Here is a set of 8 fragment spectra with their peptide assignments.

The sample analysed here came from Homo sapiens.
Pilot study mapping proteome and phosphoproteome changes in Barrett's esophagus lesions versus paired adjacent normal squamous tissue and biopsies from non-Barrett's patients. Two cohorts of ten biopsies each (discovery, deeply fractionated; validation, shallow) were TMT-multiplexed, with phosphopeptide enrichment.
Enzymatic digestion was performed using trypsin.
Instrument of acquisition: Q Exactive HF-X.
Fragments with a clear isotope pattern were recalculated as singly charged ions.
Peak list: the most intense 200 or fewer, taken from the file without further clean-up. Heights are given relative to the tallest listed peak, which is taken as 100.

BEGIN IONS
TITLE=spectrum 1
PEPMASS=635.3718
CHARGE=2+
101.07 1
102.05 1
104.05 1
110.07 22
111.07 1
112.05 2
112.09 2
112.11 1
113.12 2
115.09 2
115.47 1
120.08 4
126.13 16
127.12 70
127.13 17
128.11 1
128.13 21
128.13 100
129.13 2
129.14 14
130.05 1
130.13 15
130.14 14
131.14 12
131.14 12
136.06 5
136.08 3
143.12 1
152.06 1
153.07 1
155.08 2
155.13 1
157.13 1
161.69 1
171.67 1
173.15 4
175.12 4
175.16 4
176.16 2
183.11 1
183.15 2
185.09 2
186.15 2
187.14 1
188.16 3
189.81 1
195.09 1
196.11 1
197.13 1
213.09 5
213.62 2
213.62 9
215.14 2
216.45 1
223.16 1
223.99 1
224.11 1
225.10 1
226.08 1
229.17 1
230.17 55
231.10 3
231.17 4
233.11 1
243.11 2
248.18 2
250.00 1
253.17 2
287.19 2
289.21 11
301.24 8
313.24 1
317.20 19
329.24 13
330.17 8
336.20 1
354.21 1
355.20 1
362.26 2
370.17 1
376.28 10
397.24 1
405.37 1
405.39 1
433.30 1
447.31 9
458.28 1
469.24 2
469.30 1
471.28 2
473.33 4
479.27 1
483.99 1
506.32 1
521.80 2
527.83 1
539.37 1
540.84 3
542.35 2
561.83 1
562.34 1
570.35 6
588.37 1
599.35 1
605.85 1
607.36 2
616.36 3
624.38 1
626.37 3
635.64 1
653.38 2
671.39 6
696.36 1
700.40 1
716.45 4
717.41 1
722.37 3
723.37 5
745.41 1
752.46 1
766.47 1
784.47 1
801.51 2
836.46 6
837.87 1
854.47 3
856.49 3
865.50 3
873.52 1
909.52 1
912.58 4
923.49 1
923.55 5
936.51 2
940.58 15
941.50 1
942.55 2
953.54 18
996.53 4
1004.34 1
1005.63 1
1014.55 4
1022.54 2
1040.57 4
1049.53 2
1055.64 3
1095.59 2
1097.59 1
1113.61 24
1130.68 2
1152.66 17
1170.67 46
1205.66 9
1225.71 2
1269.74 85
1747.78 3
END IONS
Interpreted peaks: 112.09 immonium R-NH3, 126.13 reporter ion, 127.12 reporter ion, 127.13 reporter ion, 128.13 reporter ion, 128.13 reporter ion, 129.13 reporter ion, 129.14 reporter ion, 130.13 reporter ion, 130.14 reporter ion, 131.14 reporter ion, 131.14 reporter ion, 230.17 intact tag, 231.17 intact tag 13C, 233.11 y2, 289.21 a1, 317.20 b1, 330.17 y3, 355.20 int PGVT, 469.24 y4-NH3, 471.28 b3, 542.35 a4, 570.35 b4, 599.35 y5, 624.38 int PGVTLR, 626.37 prec-H2O++, 653.38 b5-H2O, 671.39 b5, 700.40 y6, 766.47 b6-H2O, 784.47 b6, 856.49 y8, 912.58 a7, 923.55 b7-NH3, 936.51 y9-NH3, 940.58 b7, 953.54 y9, 1152.66 b9, 1269.74 prec
Plausible peptides:
1. (+229.16)-SPGVTLRPDV [99%]
Mass error: -0.1 ppm
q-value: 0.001
From protein: Potassium-transporting ATPase subunit beta (ATP4B, P51164)

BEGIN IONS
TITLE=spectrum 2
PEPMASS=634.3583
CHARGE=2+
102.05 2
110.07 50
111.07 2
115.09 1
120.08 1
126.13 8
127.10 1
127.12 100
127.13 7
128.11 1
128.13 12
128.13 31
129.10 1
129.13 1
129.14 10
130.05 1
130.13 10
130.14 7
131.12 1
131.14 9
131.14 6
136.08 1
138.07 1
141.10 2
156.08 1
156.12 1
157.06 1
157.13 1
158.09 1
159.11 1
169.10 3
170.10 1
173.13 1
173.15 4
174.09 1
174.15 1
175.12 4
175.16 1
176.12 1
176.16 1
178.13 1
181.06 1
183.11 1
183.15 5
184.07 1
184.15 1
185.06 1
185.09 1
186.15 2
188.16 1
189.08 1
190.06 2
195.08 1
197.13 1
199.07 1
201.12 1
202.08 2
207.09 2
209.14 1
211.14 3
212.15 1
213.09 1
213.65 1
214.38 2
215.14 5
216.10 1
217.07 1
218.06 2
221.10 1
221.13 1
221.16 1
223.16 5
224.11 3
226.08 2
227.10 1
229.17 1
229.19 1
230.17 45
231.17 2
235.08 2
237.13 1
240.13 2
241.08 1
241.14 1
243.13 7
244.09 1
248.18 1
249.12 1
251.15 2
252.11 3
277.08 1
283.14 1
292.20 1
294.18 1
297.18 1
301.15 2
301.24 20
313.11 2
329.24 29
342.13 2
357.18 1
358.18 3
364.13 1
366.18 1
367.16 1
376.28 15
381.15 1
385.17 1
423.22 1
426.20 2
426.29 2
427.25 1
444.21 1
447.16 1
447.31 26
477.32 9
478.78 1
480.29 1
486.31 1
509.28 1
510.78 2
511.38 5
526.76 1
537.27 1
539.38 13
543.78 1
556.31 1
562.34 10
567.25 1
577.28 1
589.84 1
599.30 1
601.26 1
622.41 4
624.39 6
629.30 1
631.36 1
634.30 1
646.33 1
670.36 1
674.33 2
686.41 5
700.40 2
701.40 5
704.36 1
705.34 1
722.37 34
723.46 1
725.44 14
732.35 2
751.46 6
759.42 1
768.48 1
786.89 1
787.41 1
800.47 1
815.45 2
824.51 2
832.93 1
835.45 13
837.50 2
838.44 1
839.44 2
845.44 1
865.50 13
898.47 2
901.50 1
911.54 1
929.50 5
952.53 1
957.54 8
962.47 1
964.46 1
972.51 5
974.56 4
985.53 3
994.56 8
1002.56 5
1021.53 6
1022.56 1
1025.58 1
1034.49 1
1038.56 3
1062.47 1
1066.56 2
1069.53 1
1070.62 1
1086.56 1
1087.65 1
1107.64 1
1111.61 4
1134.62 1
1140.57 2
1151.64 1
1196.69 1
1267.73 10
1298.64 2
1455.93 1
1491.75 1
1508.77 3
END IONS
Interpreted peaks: 102.05 immonium E, 120.08 immonium F, 126.13 reporter ion, 127.12 reporter ion, 127.13 reporter ion, 128.13 reporter ion, 128.13 reporter ion, 129.13 reporter ion, 129.14 reporter ion, 130.13 reporter ion, 130.14 reporter ion, 131.14 reporter ion, 131.14 reporter ion, 215.14 a2, 230.17 intact tag, 231.17 intact tag 13C, 243.13 b2, 357.18 b3, 376.28 y1, 426.20 b4-H2O, 444.21 b4, 477.32 y2, 624.39 y3, 725.44 y4, 824.51 y5, 911.54 y6, 1025.58 y7
Plausible peptides:
1. LENSVTFTK(+229.16) [90%]
Mass error: -0.2 ppm
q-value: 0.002
From protein: Transmembrane protease serine 11D (TMPRSS11D, O60235)

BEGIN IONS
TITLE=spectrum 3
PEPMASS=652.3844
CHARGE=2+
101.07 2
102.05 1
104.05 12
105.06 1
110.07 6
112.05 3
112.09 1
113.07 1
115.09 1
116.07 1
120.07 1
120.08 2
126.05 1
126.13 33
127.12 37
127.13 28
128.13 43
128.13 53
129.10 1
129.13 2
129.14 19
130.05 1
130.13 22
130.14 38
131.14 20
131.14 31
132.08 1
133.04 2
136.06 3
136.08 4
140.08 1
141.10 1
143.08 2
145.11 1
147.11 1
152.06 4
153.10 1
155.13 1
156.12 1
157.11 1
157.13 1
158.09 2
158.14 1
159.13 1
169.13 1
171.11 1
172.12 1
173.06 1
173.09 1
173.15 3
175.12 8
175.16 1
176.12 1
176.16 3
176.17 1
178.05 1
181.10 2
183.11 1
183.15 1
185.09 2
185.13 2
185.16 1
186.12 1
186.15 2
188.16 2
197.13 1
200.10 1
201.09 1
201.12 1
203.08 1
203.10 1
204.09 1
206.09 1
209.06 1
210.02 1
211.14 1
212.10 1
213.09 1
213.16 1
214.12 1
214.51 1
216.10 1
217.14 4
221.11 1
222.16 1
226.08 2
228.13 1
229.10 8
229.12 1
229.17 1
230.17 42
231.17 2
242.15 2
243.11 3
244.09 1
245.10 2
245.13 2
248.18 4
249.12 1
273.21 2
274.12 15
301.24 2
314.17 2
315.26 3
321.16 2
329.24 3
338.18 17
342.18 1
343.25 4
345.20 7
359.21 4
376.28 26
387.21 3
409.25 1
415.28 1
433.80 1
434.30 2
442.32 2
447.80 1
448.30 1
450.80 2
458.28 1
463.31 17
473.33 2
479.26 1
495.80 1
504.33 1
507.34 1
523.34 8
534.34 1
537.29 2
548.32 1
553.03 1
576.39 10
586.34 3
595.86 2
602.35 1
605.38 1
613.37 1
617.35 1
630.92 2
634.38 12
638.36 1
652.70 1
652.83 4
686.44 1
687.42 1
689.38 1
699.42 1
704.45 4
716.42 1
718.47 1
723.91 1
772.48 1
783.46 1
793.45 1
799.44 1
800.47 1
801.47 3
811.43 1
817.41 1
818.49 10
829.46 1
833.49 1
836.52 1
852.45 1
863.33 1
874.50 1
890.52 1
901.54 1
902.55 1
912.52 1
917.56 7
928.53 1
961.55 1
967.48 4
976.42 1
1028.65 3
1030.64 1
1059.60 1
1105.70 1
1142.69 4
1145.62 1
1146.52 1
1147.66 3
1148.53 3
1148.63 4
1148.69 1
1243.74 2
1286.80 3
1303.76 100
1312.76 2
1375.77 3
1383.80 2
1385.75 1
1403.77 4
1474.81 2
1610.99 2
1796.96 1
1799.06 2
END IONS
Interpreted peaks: 101.07 immonium Q, 104.05 immonium M, 105.06 immonium M 13C, 115.09 a2, 126.13 reporter ion, 127.12 reporter ion, 127.13 reporter ion, 128.13 reporter ion, 128.13 reporter ion, 129.13 reporter ion, 129.14 reporter ion, 130.13 reporter ion, 130.14 reporter ion, 131.14 reporter ion, 131.14 reporter ion, 143.08 b2, 230.17 intact tag, 231.17 intact tag 13C, 274.12 b3, 342.18 int VNQ, 359.21 a4, 376.28 y1, 387.21 b4, 463.31 y2, 576.39 y3, 686.44 y4-H2O, 687.42 y4-NH3, 704.45 y4, 801.47 y5-NH3, 818.49 y5, 917.56 y6, 1030.64 y7, 1303.76 prec
Plausible peptides:
1. AAMIVNQLSK(+229.16) [99%]
Mass error: +0.8 ppm
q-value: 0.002
From protein: Junction plakoglobin (JUP, P14923)

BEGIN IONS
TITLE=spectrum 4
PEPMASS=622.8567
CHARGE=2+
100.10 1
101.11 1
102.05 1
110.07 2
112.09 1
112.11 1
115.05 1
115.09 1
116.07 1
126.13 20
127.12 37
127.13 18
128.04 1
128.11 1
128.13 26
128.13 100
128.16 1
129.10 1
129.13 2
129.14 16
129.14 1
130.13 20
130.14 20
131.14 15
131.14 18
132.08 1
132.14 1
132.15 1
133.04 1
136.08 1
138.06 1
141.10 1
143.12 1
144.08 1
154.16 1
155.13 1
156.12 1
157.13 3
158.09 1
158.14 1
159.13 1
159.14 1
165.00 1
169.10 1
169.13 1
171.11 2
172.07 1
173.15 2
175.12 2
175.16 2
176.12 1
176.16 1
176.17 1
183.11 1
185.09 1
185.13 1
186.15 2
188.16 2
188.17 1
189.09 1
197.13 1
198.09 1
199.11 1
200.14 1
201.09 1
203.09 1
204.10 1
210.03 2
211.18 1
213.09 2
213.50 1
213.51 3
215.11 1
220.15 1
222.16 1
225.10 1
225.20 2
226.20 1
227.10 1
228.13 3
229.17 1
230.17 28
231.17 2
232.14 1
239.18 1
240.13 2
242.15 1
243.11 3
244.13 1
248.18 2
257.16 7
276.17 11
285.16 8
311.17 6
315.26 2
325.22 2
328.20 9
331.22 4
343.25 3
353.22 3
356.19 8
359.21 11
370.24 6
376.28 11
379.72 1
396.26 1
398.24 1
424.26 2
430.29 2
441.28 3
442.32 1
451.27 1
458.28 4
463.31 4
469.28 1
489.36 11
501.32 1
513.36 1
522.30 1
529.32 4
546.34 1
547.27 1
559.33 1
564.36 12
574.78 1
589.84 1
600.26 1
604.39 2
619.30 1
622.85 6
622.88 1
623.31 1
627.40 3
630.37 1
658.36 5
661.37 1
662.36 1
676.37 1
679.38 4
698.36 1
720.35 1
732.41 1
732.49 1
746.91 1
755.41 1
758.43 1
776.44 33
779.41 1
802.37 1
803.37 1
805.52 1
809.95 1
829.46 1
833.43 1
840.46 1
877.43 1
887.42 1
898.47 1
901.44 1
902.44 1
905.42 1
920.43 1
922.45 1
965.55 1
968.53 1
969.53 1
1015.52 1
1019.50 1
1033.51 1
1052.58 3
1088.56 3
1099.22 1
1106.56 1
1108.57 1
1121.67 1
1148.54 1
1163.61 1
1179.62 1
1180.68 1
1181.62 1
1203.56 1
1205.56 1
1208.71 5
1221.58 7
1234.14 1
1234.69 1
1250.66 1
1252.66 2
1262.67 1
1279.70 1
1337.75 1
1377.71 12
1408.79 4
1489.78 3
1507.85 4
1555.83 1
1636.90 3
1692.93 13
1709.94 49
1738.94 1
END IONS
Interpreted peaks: 126.13 reporter ion, 127.12 reporter ion, 127.13 reporter ion, 128.13 reporter ion, 128.13 reporter ion, 129.13 reporter ion, 129.14 reporter ion, 129.14 reporter ion, 130.13 reporter ion, 130.14 reporter ion, 131.14 reporter ion, 131.14 reporter ion, 132.14 reporter ion 13C, 132.15 reporter ion 13C, 143.12 a2, 171.11 b2, 172.07 int GGG, 200.14 a3, 228.13 b3, 230.17 intact tag, 231.17 intact tag 13C, 242.15 int GLA, 257.16 a4, 285.16 b4, 370.24 a5, 376.28 y1, 379.72 y5-H2O++, 398.24 b5, 441.28 a6, 451.27 b6-H2O, 463.31 y2, 469.28 b6, 546.34 y3-H2O, 564.36 y3, 661.37 y4-H2O, 662.36 y4-NH3, 679.38 y4, 758.43 y5-H2O, 776.44 y5, 829.46 y6-H2O
Plausible peptides:
1. LGGGLAPDTSK(+229.16) [99%]
Mass error: +1.1 ppm
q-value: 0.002
From protein: SAM and SH3 domain-containing protein 1 (SASH1, O94885)

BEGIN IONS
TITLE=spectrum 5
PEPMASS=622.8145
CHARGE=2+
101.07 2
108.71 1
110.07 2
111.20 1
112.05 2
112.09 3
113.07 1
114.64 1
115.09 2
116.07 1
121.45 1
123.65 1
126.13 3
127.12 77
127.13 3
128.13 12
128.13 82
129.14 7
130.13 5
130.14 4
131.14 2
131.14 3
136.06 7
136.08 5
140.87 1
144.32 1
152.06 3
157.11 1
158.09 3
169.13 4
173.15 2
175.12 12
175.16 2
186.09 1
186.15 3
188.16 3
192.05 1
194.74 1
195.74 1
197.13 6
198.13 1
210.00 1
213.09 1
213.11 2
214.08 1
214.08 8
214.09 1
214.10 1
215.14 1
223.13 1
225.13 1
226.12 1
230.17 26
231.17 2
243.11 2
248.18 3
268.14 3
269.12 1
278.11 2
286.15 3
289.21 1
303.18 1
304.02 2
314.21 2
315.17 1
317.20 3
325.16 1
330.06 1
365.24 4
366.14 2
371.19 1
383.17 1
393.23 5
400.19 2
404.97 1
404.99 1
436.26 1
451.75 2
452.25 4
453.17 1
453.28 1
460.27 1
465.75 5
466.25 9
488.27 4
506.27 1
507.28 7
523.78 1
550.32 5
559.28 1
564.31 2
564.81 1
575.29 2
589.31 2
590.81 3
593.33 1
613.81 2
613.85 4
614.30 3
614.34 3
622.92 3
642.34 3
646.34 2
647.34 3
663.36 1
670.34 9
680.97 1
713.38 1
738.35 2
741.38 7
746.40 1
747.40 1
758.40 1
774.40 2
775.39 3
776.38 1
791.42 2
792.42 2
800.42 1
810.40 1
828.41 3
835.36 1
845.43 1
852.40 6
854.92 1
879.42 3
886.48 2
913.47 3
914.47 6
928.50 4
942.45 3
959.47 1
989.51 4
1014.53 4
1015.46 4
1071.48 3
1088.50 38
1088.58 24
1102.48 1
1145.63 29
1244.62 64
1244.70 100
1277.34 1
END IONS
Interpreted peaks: 101.07 immonium Q, 112.09 immonium R-NH3, 126.13 reporter ion, 127.12 reporter ion, 127.13 reporter ion, 128.13 reporter ion, 128.13 reporter ion, 129.14 reporter ion, 130.13 reporter ion, 130.14 reporter ion, 131.14 reporter ion, 131.14 reporter ion, 136.08 immonium Y, 157.11 y1-H2O, 158.09 y1-NH3, 175.12 y1, 230.17 intact tag, 231.17 intact tag 13C, 286.15 y2-NH3, 303.18 y2, 365.24 a1, 393.23 b1, 400.19 y3-NH3, 507.28 b2, 575.29 y5, 613.81 prec-H2O++, 614.30 prec-NH3++, 642.34 a3, 670.34 b3, 713.38 a4, 738.35 y6, 741.38 b4, 800.42 a5, 810.40 b5-H2O, 828.41 b5, 835.36 y7-NH3, 852.40 y7, 942.45 b6, 1244.62 prec
Plausible peptides:
1. (+229.16)-YNYASNQR [99%]
Mass error: -0.3 ppm
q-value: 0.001

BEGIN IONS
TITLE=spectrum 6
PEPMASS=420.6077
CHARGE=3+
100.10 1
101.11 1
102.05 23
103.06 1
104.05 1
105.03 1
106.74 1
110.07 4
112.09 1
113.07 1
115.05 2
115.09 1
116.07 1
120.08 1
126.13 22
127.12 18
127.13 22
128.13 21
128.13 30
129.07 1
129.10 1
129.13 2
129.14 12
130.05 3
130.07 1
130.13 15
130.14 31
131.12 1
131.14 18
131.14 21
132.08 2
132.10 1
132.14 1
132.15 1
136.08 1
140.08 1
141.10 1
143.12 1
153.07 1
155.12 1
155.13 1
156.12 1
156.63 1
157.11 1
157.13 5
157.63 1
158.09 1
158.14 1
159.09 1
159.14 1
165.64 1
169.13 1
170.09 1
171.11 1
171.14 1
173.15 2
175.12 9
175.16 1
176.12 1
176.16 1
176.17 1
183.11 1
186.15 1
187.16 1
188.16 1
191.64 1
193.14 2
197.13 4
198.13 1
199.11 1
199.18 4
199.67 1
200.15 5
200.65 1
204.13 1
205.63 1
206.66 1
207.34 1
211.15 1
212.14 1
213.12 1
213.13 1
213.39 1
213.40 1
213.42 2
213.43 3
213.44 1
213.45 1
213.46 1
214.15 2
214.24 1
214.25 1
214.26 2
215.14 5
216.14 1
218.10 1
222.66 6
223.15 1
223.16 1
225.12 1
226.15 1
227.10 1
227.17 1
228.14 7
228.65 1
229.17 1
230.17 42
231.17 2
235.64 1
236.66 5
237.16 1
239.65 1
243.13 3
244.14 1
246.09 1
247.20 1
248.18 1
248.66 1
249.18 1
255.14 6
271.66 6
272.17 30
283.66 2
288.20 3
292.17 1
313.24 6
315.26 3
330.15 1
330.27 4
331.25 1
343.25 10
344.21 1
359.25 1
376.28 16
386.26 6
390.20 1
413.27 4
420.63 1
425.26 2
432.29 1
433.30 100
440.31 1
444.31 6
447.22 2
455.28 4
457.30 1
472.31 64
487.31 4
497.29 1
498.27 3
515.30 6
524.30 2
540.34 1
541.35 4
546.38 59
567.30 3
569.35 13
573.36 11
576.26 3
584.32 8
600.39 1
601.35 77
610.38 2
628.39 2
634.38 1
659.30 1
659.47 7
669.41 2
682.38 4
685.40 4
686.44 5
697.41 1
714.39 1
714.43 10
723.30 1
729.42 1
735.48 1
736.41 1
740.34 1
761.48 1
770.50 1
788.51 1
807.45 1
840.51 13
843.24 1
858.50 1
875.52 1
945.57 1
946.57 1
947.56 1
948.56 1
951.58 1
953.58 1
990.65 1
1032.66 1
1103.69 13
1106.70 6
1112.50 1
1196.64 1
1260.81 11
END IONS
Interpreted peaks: 102.05 immonium E, 103.06 immonium E 13C, 126.13 reporter ion, 127.12 reporter ion, 127.13 reporter ion, 128.13 reporter ion, 128.13 reporter ion, 129.13 reporter ion, 129.14 reporter ion, 130.13 reporter ion, 130.14 reporter ion, 131.14 reporter ion, 131.14 reporter ion, 143.12 int IG-CO, 171.11 int IG, 199.18 int LI-CO, 215.14 int EL-CO, 216.14 int EL-CO 13C, 225.12 int EL-H2O, 227.17 int LI, 228.14 b2-NH3++, 228.65 b2-NH3++ 13C, 230.17 intact tag, 231.17 intact tag 13C, 236.66 b2++, 237.16 b2++ 13C, 243.13 int EL, 244.14 int EL 13C, 292.17 b3-H2O++, 359.25 y1-NH3, 376.28 y1, 433.30 y2, 444.31 a2, 455.28 b2-NH3, 472.31 b2, 487.31 int K(+229.16)E, 546.38 y3, 573.36 a3, 584.32 b3-NH3, 600.39 int K(+229.16)EL, 601.35 b3, 659.47 y4, 686.44 a4, 697.41 b4-NH3, 714.43 b4, 770.50 y5-H2O, 788.51 y5
Plausible peptides:
1. NK(+229.16)ELIGK(+229.16) [98%]
Mass error: -0.2 ppm
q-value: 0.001

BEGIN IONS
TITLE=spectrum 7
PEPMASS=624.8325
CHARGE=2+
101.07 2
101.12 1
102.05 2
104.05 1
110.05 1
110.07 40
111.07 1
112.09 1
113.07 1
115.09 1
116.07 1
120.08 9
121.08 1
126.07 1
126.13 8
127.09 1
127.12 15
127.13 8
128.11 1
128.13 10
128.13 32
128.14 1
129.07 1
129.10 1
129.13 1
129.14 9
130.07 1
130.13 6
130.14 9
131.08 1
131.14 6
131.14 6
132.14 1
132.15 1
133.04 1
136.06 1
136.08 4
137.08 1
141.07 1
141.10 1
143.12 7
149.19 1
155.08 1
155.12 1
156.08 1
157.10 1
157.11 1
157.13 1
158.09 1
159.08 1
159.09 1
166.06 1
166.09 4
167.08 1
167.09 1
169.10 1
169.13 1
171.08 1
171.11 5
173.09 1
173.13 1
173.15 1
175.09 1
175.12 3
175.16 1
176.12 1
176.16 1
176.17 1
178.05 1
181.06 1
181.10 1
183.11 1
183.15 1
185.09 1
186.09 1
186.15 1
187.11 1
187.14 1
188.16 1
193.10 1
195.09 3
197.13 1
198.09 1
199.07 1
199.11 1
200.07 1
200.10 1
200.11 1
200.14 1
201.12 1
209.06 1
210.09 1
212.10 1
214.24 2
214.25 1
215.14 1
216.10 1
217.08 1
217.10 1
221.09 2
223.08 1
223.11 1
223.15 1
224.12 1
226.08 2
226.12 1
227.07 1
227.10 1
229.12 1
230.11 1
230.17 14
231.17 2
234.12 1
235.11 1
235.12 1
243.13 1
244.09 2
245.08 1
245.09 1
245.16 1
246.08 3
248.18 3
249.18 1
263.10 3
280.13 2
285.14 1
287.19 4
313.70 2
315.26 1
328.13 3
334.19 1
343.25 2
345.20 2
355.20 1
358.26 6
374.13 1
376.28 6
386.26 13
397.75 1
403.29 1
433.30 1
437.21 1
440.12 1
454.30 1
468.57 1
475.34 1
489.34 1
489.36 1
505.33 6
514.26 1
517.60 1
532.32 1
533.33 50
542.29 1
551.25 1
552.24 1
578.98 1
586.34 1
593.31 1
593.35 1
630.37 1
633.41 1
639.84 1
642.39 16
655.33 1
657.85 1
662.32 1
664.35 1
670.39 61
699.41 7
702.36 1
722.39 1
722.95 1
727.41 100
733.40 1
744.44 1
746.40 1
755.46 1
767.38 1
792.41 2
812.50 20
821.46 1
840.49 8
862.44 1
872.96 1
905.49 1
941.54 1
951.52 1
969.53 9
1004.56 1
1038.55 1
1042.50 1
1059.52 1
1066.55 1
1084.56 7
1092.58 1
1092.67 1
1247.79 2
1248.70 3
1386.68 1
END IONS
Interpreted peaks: 102.05 immonium E, 110.07 immonium H, 111.07 immonium H 13C, 120.08 immonium F, 121.08 immonium F 13C, 126.13 reporter ion, 127.12 reporter ion, 127.13 reporter ion, 128.13 reporter ion, 128.13 reporter ion, 128.14 reporter ion, 129.13 reporter ion, 129.14 reporter ion, 130.13 reporter ion, 130.14 reporter ion, 131.14 reporter ion, 131.14 reporter ion, 132.14 reporter ion 13C, 132.15 reporter ion 13C, 143.12 int GI-CO, 166.09 y1, 167.09 int HG-CO, 171.11 int GI, 195.09 int HG, 215.14 int IE-CO, 216.10 int EN-CO, 226.08 int EN-H2O, 230.17 intact tag, 231.17 intact tag 13C, 243.13 int IE, 244.09 int EN, 263.10 y2-NH3, 280.13 y2, 285.14 int FH, 287.19 b1, 355.20 b5-H2O++, 358.26 a2, 386.26 b2, 437.21 int HGIE, 505.33 a3, 533.33 b3, 542.29 b8++, 642.39 a4, 670.39 b4, 699.41 a5, 727.41 b5, 812.50 a6, 840.49 b6, 941.54 a7, 951.52 b7-H2O, 969.53 b7, 1066.55 b8-NH3
Plausible peptides:
1. (+229.16)-GVFHGIENF [99%]
Mass error: +0.2 ppm
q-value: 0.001

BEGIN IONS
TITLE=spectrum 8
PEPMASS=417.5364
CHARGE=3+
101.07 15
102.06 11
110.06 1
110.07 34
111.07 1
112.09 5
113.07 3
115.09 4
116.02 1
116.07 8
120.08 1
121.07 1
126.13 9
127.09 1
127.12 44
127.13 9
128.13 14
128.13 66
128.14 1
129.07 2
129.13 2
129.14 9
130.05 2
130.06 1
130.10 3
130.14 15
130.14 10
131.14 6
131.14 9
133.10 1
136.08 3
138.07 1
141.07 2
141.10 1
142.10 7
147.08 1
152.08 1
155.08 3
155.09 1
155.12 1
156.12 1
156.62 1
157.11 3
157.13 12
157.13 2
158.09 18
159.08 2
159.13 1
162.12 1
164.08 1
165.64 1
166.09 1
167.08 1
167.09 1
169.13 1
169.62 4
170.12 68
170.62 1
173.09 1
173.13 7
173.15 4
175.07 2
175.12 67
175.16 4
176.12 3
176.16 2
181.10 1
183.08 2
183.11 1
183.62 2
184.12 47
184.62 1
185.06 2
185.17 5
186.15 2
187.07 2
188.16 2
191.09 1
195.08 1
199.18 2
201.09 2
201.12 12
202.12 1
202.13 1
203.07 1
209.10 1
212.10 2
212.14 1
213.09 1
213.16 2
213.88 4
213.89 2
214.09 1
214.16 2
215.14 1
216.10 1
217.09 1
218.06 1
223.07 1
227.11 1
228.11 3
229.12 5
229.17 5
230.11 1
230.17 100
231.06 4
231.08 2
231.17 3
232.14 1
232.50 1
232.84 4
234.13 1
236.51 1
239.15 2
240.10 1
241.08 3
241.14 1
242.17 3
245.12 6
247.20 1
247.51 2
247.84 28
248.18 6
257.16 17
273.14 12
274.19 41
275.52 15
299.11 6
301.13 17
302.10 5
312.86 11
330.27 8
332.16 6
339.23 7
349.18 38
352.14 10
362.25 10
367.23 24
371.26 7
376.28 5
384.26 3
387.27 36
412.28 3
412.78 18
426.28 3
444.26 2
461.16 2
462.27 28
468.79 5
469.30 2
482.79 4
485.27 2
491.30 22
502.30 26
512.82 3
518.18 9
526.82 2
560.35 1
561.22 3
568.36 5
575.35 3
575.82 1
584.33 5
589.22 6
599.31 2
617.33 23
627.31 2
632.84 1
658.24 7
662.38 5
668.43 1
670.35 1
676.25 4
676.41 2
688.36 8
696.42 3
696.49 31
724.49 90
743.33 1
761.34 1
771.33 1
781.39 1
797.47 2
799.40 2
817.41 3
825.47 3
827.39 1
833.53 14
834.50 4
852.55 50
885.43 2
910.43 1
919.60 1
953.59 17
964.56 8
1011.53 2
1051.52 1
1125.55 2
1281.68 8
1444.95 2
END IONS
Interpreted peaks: 110.07 immonium H, 111.07 immonium H 13C, 112.09 immonium R-NH3, 126.13 reporter ion, 127.12 reporter ion, 127.13 reporter ion, 128.13 reporter ion, 128.13 reporter ion, 128.14 reporter ion, 129.13 reporter ion, 129.14 reporter ion, 130.14 reporter ion, 130.14 reporter ion, 131.14 reporter ion, 131.14 reporter ion, 136.08 immonium Y, 157.11 y1-H2O, 158.09 y1-NH3, 175.12 y1, 176.12 y1 13C, 216.10 int GAS, 231.08 b3++, 245.12 y2-NH3, 273.14 a2, 301.13 b2, 332.16 y3-NH3, 349.18 y3, 444.26 y4-H2O, 461.16 b3, 462.27 y4, 518.18 b4, 561.22 a5, 575.35 y5, 589.22 b5, 658.24 b6-H2O, 662.38 y6, 676.25 b6, 771.33 b7-H2O
Plausible peptides:
1. HYC(+57.02)GASLISSR [99%]
Mass error: +0.0 ppm
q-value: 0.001
From protein: Transmembrane protease serine 11B (TMPRSS11B, Q86T26)